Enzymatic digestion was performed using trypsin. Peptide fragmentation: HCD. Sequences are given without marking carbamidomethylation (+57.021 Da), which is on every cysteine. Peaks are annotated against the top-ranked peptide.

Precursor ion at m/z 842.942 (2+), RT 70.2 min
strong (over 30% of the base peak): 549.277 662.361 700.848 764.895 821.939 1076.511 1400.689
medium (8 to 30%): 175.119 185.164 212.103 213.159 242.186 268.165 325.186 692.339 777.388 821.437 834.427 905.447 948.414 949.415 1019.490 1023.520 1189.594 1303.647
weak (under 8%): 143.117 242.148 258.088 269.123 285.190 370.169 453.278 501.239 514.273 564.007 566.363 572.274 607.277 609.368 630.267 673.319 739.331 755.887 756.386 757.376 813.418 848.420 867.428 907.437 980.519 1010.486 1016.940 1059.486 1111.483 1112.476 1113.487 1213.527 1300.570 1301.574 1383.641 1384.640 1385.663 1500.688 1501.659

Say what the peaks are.
175.119 (y1 +R); 549.277 (y4 +PNY); 662.361 (y5 +L); 777.388 (y6 +D); 848.420 (y7 +A); 905.447 (y8 +G); 1019.490 (y9 +N); 1076.511 (y10 +G); 1189.594 (y11 +L); 1303.647 (y12 +N); 1400.689 (y13 +P); 700.848 (y13++); 764.895 (y14++ +K); 285.190 (b2 +(+43.01)-LK); 609.368 (b5 +PNL); 1023.520 (b10); 755.887 (b14++); 501.239 (y9-H2O++); 1059.486 (y10-NH3); 692.339 (y13-NH3++); 756.386 (y14-NH3++); 268.165 (b2-NH3); 834.427 (precursor-NH3++); 212.103 (internal PN); 325.186 (internal PNL); 453.278 (internal KPNL)

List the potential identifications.
1. (+43.01)-LKPNLGNGADLPNYR [confident]

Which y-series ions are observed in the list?
y1, y4, y5, y6, y7, y8, y9, y10, y11, y12, y13 and y14.